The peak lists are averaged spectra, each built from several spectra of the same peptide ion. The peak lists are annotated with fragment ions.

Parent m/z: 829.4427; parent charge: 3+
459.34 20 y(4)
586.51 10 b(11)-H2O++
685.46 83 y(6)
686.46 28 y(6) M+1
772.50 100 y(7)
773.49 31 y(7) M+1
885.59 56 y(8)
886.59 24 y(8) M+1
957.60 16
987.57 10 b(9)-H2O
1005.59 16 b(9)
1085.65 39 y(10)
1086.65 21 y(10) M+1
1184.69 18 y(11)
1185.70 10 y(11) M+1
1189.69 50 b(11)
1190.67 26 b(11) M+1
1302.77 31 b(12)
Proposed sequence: KVDLFEN[Deamidated]GTIAIVEAISPELGNR, probability 0.90
Theoretical neutral mass: 2485.3064 Da; Intensity explained: 97%; Bond coverage: 8 of 22

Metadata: The biological source of the sample is Zea mays. Spectra were acquired by HCD fragmentation. MS2 resolution: low (0.5 m/z tolerance).